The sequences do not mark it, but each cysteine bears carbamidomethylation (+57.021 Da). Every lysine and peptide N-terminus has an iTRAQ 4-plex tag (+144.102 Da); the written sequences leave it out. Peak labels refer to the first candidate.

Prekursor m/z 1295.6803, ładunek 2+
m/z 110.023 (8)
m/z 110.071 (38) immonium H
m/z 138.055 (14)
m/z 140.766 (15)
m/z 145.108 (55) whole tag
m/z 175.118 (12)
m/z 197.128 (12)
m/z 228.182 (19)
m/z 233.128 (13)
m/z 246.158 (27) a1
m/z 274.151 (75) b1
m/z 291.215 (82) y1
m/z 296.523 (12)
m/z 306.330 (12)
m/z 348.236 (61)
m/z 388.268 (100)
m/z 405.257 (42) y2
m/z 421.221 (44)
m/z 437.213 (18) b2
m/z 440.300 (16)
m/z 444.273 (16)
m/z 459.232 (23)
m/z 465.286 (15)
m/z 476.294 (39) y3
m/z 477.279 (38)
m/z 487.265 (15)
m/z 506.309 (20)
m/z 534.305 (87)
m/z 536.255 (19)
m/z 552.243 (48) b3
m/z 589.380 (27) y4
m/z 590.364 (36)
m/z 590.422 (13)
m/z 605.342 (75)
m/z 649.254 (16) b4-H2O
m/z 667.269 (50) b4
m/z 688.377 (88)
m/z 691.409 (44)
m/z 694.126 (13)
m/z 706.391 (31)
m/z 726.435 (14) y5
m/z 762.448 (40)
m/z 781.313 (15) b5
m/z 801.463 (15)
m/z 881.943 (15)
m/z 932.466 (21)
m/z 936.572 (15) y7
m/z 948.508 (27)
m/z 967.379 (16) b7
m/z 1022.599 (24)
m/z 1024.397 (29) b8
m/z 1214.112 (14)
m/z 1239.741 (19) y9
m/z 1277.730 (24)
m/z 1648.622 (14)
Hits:
* EYDDNGEGITIFRPLHLANK (firm)
Modified residues: only the fixed ones
Calculated monoisotopic mass: 2589.3431 Da
Explained intensity: 37%
Cleavages seen: 14 of 19
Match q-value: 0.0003
Protein's organism: Mus musculus

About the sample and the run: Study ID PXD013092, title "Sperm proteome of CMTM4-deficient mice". Organism of origin: Mus musculus. The digestion used trypsin. Run on Q Exactive.